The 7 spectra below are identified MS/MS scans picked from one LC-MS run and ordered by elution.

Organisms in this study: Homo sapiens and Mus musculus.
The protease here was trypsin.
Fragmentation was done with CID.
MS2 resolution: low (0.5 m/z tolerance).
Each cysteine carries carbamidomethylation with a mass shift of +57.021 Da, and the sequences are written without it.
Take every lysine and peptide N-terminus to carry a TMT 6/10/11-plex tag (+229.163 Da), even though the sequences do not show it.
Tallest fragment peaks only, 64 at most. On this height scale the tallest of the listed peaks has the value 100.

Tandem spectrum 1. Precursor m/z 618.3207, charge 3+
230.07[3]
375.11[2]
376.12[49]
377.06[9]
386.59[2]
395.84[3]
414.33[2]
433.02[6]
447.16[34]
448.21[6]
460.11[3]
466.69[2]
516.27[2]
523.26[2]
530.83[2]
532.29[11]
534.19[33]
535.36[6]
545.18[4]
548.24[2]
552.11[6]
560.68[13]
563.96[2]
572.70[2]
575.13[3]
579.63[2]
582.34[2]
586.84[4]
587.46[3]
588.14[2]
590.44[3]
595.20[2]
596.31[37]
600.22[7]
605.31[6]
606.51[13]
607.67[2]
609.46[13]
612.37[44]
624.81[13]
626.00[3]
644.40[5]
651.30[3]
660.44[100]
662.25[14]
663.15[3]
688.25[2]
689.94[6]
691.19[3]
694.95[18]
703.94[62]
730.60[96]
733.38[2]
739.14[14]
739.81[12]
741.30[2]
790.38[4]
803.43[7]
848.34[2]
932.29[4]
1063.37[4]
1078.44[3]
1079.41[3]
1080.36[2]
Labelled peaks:
  376.12 y1
  377.06 y1 M+1
  386.59 y7-18^2+
  395.84 y7^2+
  447.16 y2
  448.21 y2 M+1
  460.11 b2
  523.26 b8-18^2+
  532.29 b8^2+
  534.19 y3
  535.36 y3 M+1
  560.68 b9^2+
  596.31 b10^2+
  605.31 y4
  612.37 prec-18^3+
  624.81 b11^2+
  651.30 b12-18^2+
  660.44 b12^2+
  662.25 y5
  663.15 y5 M+1
  694.95 b13-18^2+
  703.94 b13^2+
  739.14 b14^2+
  790.38 y7
  932.29 b7
  1063.37 b8
Sequence: TETEAGNMGAGASAK [secure, 99%]
Precursor mass error: +0.0 ppm
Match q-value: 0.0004
Order not shown by the fragments: T1-E2, T3-N7

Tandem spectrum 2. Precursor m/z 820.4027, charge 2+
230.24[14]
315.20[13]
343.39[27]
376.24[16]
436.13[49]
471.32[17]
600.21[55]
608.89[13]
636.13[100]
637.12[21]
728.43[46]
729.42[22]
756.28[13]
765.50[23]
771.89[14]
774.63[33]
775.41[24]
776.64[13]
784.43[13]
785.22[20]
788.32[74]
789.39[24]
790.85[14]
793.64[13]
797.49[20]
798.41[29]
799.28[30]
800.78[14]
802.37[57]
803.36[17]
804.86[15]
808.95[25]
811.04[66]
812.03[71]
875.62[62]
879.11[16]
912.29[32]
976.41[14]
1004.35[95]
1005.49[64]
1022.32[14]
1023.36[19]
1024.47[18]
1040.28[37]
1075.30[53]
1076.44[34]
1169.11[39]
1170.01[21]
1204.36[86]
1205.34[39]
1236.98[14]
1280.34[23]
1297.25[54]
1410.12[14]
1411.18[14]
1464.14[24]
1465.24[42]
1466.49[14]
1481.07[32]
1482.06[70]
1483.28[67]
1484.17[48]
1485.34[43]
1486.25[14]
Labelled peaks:
  315.20 a1
  436.13 y3
  471.32 b2
  600.21 b3
  636.13 y5
  637.12 y5 M+1
  728.43 b4
  729.42 b4 M+1
  811.04 prec-18^2+
  912.29 y7
  976.41 a6
  1004.35 b6
  1005.49 b6 M+1
  1022.32 y8-18
  1023.36 y8-17
  1040.28 y8
  1075.30 b7
  1076.44 b7 M+1
  1169.11 y9
  1170.01 y9 M+1
  1204.36 b8
  1205.34 b8 M+1
  1280.34 y10-17
  1297.25 y10
Sequence: LQEQFEAETCR [secure, 99%]
Precursor mass error: +2.1 ppm
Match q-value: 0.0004
Order not shown by the fragments: F5-E6, T9-R11

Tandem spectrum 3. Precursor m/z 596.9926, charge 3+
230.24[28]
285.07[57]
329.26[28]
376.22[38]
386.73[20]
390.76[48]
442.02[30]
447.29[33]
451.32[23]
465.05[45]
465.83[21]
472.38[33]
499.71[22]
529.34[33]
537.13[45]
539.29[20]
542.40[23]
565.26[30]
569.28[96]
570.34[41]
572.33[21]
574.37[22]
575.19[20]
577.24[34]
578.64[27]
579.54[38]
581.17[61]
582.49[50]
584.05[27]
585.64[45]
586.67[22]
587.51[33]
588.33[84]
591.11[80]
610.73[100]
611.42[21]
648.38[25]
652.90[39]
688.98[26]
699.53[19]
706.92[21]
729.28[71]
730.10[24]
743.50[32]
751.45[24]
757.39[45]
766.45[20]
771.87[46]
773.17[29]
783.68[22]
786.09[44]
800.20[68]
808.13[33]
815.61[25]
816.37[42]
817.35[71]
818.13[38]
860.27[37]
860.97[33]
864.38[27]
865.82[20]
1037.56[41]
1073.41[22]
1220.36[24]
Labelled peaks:
  465.05 b6^2+
  472.38 y4
  499.71 b7-18^2+
  537.13 b8^2+
  569.28 y5
  570.34 y5 M+1
  588.33 y11^2+
  591.11 prec-18^3+
  610.73 b9^2+
  757.39 b12^2+
  773.17 y7
  800.20 b5
  808.13 b13^2+
  860.27 y8
  1073.41 b8
  1220.36 b9
Sequence: MRPSVESGFPPVTR [secure, 99%]
Precursor mass error: +0.2 ppm
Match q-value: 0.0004
Order not shown by the fragments: M1-P3, S4-V5, P11-V12

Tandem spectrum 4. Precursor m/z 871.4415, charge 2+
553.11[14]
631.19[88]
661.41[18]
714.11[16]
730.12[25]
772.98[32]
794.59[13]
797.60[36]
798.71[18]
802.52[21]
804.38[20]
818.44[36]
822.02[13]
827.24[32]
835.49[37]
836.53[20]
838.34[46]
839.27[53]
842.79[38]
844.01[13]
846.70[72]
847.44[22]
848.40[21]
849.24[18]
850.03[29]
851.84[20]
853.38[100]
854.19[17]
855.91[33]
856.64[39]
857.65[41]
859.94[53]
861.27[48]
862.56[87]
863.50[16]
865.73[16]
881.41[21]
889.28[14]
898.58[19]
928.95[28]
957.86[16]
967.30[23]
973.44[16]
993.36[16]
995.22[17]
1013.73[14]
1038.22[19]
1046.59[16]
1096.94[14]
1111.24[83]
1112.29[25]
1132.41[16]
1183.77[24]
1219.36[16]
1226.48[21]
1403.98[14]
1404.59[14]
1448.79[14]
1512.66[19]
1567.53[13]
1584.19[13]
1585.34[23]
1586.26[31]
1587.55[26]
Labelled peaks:
  631.19 b4
  730.12 b5
  861.27 b6
  862.56 prec-18^2+
  881.41 y8
  995.22 y9-17
  1111.24 y10
  1112.29 y10 M+1
  1132.41 b9
  1219.36 b10
  1226.48 y11
  1404.59 b12
  1567.53 b13
Sequence: TNADVMSALSQGYR [secure, 99%]
Precursor mass error: +1.0 ppm
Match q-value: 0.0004
Order not shown by the fragments: T1-A3, S7-L9, Q11-G12

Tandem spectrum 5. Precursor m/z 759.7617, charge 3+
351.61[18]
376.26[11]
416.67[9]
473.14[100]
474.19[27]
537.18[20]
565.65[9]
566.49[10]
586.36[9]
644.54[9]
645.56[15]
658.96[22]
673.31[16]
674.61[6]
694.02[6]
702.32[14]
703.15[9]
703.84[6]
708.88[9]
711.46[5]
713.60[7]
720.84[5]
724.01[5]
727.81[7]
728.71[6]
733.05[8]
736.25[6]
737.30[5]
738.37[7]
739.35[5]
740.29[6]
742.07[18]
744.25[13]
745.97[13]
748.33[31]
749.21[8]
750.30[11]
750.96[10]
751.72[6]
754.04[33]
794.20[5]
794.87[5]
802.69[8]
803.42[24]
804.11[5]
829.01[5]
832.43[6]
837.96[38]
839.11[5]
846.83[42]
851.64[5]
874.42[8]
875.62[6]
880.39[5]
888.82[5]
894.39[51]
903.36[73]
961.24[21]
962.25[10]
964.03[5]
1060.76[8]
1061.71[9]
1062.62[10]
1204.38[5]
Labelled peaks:
  351.61 b2^2+
  376.26 y1
  473.14 y2
  474.19 y2 M+1
  537.18 b5^2+
  586.36 y3
  658.96 b7^2+
  673.31 y4
  702.32 b2 or b8^2+
  724.01 y11^2+
  750.30 b9-18^2+
  754.04 prec-18^3+
  802.69 b10^2+
  846.83 b11^2+
  874.42 y6
  875.62 y6 M+1
  894.39 b12-18^2+ or b12-17^2+
  903.36 b12^2+
  961.24 y7
  962.25 y7 M+1
  1204.38 y9
Sequence: KDEIEGWSNSSLPK [secure, 99%]
Precursor mass error: +0.5 ppm
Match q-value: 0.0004
Order not shown by the fragments: K1-D2, I4-E5, G6-W7, N9-S10

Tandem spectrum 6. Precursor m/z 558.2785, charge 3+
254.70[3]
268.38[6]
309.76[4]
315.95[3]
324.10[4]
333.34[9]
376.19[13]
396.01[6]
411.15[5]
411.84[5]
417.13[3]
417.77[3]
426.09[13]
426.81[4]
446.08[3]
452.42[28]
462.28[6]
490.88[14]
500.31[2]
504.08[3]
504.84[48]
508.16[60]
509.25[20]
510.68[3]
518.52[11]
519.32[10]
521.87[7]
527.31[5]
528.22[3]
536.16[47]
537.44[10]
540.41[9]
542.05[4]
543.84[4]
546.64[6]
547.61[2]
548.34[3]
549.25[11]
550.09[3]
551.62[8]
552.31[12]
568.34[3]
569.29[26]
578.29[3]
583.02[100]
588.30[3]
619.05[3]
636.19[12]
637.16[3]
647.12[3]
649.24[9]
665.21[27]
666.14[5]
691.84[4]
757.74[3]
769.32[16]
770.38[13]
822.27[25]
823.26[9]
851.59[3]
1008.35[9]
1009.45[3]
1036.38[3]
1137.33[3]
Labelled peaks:
  333.34 y3^2+
  376.19 y1
  426.09 y4^2+
  504.84 b5^2+
  508.16 b2
  509.25 b2 M+1
  536.16 y2
  552.31 prec-18^3+
  569.29 b6^2+
  583.02 y6^2+
  636.19 b3
  637.16 b3 M+1
  649.24 b7^2+
  665.21 y3
  666.14 y3 M+1
  822.27 b4
  823.26 b4 M+1
  1008.35 b5
  1009.45 b5 M+1
  1137.33 b6
Sequence: YDQWWECK [secure, 99%]
Precursor mass error: +0.9 ppm
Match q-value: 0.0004
Order not shown by the fragments: Y1-D2

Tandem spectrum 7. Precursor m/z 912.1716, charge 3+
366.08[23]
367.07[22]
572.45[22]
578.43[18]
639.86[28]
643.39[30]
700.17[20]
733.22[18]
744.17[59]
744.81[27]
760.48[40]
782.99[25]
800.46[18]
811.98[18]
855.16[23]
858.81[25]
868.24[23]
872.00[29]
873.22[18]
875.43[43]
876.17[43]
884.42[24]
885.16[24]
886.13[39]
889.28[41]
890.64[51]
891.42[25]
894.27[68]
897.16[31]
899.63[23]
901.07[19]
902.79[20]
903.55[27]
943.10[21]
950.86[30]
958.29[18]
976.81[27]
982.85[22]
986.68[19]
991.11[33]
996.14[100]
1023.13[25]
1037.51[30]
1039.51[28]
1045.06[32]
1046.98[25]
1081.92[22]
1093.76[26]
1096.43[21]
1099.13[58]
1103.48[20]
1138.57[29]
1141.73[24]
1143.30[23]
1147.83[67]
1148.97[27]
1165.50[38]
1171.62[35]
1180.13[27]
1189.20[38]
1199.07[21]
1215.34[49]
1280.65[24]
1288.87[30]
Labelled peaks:
  639.86 y7^2+
  643.39 b4
  733.22 y2
  744.17 b5
  760.48 y9^2+
  894.27 b7-18
  996.14 y14^2+
  1081.92 y16^2+
  1138.57 y17^2+
  1165.50 y6
  1180.13 b18^2+ or y18-18^2+
  1189.20 y18^2+
  1215.34 b10
Sequence: QTLATPAMGDIQIGMEDKK [probable, 95%]
Precursor mass error: -3.1 ppm
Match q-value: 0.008
Order not shown by the fragments: P6-D10, I11-Q12, G14-D17